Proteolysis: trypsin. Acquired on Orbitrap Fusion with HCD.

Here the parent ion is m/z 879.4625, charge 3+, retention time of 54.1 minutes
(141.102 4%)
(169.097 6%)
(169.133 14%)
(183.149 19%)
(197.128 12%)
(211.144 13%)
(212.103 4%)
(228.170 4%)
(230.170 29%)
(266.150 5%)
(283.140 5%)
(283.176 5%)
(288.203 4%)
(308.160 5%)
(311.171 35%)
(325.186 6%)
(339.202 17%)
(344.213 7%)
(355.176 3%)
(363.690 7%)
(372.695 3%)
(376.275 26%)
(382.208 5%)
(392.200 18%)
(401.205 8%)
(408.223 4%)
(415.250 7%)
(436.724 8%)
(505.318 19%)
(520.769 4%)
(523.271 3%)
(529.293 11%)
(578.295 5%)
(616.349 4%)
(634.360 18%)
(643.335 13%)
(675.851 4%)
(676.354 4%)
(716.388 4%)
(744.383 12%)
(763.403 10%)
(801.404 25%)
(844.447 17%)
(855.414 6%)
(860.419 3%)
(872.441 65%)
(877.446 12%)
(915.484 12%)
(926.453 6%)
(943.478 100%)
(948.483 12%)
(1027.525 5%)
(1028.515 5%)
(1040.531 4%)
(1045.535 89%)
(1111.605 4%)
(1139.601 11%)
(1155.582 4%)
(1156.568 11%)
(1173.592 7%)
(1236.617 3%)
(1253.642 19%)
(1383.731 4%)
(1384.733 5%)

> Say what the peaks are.
141.102 [AP-CO internal]; 169.097 [AP internal]; 169.133 [PV-CO internal]; 183.149 [PL-CO internal]; 197.128 [PV internal]; 211.144 [PL internal]; 212.103 [NP internal]; 230.170 [cleaved tag]; 283.140 [PAN internal]; 311.171 [PVN internal]; 325.186 [NPL internal]; 339.202 [PLQ internal]; 344.213 [b1]; 376.275 [y1]; 382.208 [y4^2+]; 408.223 [PVNP internal]; 415.250 [b2]; 505.318 [y2]; 523.271 [y7^2+]; 529.293 [b3]; 578.295 [y8-H2O^2+]; 616.349 [y3-H2O]; 634.360 [y3]; 643.335 [b4]; 716.388 [a5]; 744.383 [b5]; 763.403 [y4]; 801.404 [b6]; 844.447 [a7]; 855.414 [b7-NH3]; 860.419 [y5-NH3]; 872.441 [b7]; 877.446 [y5]; 915.484 [a8]; 926.453 [b8-NH3]; 943.478 [b8]; 948.483 [y6]; 1027.525 [y7-H2O]; 1028.515 [y7-NH3]; 1040.531 [b9]; 1045.535 [y7]; 1111.605 [a10]; 1139.601 [b10]; 1155.582 [y8-H2O]; 1156.568 [y8-NH3]; 1173.592 [y8]; 1236.617 [b11-NH3]; 1253.642 [b11]; 1383.731 [y10]; 1384.733 [y10 13C]

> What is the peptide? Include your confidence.
[+229.1629]-NANNTGAAPVNPLQPANEEEK[+229.1629]
Conf.: 0.99
Lower-ranked matches: nothing close

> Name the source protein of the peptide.
LD44914p (Dmel\CG1635, Q95TK5), residues 226 to 246.

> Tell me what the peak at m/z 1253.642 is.
m/z 1253.642 corresponds to b11, i.e. the first 11 residues (NANNTGAAPVN), charge 1+.

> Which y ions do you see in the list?
y1, y2, y3, y4, y5, y6, y7, y8 and y10.

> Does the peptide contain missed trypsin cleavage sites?
None were missed.